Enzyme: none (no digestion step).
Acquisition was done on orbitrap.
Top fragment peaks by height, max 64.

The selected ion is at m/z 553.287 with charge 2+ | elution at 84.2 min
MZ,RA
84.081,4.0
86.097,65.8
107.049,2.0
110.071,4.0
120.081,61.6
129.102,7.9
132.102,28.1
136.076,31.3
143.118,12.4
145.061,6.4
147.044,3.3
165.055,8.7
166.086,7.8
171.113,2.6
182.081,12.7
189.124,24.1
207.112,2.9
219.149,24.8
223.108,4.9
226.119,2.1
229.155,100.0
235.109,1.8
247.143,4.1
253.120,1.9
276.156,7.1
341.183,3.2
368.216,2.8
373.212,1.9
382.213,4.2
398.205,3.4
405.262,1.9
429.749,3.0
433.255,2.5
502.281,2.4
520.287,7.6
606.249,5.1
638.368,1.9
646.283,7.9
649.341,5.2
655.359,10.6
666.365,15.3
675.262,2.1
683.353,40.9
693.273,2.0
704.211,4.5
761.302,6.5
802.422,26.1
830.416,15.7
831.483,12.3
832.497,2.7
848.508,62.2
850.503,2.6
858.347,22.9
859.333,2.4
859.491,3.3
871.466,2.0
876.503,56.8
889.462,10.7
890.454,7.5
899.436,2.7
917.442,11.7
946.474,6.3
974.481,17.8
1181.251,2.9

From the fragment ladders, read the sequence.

The neutral mass is 1104.559 Da for the 2+ precursor at m/z 553.287.

The y ions, taken from the C-terminus, build up from water plus a proton (19.018):
y1 132.102: +113.084 = L/I
y2 189.124: +57.022 = G
y3 276.156: +87.032 = S
Subtract the last y ion from the whole peptide (MH+): 829.41 = a gap of unknown composition

b ladder, read from the N-terminal end, beginning with a proton (1.007):
b? 433.255: +432.248 = a gap of unknown composition
b? 520.287: +87.032 = S
b? 683.353: +163.066 = Y
b? 830.416: +147.063 = F
b? 917.442: +87.026 = S
b? 974.481: +57.039 = G
Taking water and the last b ion from MH+ leaves 113.08 = L/I

What the steps support is <432.248>SYFSGL; they leave the rest open. Each L may be isoleucine.

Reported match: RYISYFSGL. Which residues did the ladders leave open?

432.248 Da is RYI, whose residues add up to 432.249.
The peptide's calculated mass is 1104.560 Da.

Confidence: high, 99%
Annotation: 86.10 [immonium L/I], 120.08 [immonium F], 132.10 [y1], 136.08 [immonium Y], 171.11 [y2-H2O], 189.12 [y2], 276.16 [y3], 405.26 [a3], 433.26 [b3], 502.28 [b4-H2O], 520.29 [b4], 655.36 [a5], 683.35 [b5], 802.42 [a6], 830.42 [b6], 889.46 [a7], 899.44 [b7-H2O], 917.44 [b7], 946.47 [a8], 974.48 [b8]